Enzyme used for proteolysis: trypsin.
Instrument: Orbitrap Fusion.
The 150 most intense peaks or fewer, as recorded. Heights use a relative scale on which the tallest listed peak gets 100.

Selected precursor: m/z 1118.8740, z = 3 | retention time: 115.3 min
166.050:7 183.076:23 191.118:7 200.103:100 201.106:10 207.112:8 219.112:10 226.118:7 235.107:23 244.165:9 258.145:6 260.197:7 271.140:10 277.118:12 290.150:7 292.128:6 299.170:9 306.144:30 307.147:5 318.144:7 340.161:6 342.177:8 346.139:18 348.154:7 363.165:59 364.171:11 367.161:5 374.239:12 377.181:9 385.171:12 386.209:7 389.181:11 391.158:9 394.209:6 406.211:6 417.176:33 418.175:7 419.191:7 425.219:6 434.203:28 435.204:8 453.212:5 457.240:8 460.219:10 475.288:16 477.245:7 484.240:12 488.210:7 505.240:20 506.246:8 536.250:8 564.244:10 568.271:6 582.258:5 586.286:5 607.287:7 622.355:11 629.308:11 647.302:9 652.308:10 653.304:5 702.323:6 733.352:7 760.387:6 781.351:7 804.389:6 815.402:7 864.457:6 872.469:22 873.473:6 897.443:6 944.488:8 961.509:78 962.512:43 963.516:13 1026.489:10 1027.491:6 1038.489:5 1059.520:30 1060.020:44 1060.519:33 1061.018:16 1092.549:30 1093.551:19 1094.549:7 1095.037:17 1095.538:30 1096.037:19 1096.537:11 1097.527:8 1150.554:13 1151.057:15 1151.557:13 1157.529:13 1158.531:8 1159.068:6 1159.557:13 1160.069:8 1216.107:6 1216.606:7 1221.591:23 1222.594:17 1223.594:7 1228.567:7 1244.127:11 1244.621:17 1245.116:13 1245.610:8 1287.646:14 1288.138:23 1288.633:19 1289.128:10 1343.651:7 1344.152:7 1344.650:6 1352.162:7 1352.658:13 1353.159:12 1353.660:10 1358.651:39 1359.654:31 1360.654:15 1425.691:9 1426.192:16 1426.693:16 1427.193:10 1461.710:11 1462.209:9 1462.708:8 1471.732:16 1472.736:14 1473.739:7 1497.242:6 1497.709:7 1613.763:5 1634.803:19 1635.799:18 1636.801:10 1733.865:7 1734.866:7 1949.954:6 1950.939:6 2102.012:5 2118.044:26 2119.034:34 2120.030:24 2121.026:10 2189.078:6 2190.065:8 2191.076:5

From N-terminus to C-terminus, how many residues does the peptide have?
A total of 31 residues.

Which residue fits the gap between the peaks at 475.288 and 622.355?
Taking the difference yields 147.067, in agreement with phenylalanine (F), residue mass 147.068.

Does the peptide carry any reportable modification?
None to report.

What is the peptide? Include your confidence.
AQYAAFESGLQAPASEVYLHEMPGGQFTNLK (confidence 99%)

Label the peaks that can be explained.
- 183.076: b2-NH3
- 191.118: int(AF-CO)
- 200.103: b2
- 201.106: b2 iso1
- 207.112: int(YA-CO)
- 219.112: int(AF)
- 235.107: int(YA)
- 258.145: int(SGL)
- 260.197: y2
- 277.118: int(FE)
- 290.150: int(AAF)
- 292.128: int(QY)
- 299.170: int(GLQ)
- 306.144: int(YAA)
- 307.147: int(YAA) iso1
- 340.161: int(PGGQ)
- 346.139: b3-NH3
- 348.154: int(AFE)
- 363.165: b3
- 364.171: b3 iso1
- 374.239: y3
- 377.181: int(QFT)
- 385.171: int(PASE)
- 406.211: a4
- 417.176: b4-NH3
- 418.175: b4-NH3 iso1
- 419.191: int(AAFE)
- 434.203: b4
- 435.204: b4 iso1
- 453.212: int(YAAF)
- 475.288: y4
- 477.245: a5
- 484.240: int(PASEV)
- 488.210: b5-NH3
- 505.240: b5
- 506.246: b5 iso1
- 622.355: y5
- 647.302: int(PASEVY)
- 652.308: b6
- 781.351: b7
- 864.457: y8
- 944.488: y9-NH3
- 961.509: y9
- 962.512: y9 iso1
- 963.516: y9 iso2
- 1038.489: b10
- 1059.520: y19 2+
- 1060.020: y19 2+ iso1
- 1060.519: y19 2+ iso2
- 1061.018: y19 2+ iso3
- 1092.549: y10
- 1093.551: y10 iso1
- 1094.549: y10 iso2
- 1095.037: y20 2+
- 1095.538: y20 2+ iso1
- 1096.037: y20 2+ iso2
- 1096.537: y20 2+ iso3
- 1150.554: y21-NH3 2+
- 1151.057: y21-NH3 2+ iso1
- 1151.557: y21-NH3 2+ iso2
- 1159.068: y21 2+
- 1221.591: y11
- 1222.594: y11 iso1
- 1223.594: y11 iso2
- 1244.127: y23 2+
- 1244.621: y23 2+ iso1
- 1245.116: y23 2+ iso2
- 1245.610: y23 2+ iso3
- 1287.646: y24 2+
- 1288.138: y24 2+ iso1
- 1288.633: y24 2+ iso2
- 1289.128: y24 2+ iso3
- 1343.651: y25-NH3 2+
- 1344.152: y25-NH3 2+ iso1
- 1344.650: y25-NH3 2+ iso2
- 1352.162: y25 2+
- 1352.658: y25 2+ iso1
- 1353.159: y25 2+ iso2
- 1353.660: y25 2+ iso3
- 1358.651: y12
- 1359.654: y12 iso1
- 1360.654: y12 iso2
- 1425.691: y26 2+
- 1426.192: y26 2+ iso1
- 1426.693: y26 2+ iso2
- 1427.193: y26 2+ iso3
- 1471.732: y13
- 1472.736: y13 iso1
- 1473.739: y13 iso2
- 1634.803: y14
- 1635.799: y14 iso1
- 1636.801: y14 iso2
- 1733.865: y15
- 1734.866: y15 iso1
- 1949.954: y17
- 2118.044: y19
- 2119.034: y19 iso1
- 2120.030: y19 iso2
- 2121.026: y19 iso3
- 2189.078: y20
- 2190.065: y20 iso1
- 2191.076: y20 iso2

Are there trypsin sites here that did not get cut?
Zero.

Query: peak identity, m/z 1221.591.
Ion y11 is the peak at m/z 1221.591: the last 11 residues (EMPGGQFTNLK), charge 1+.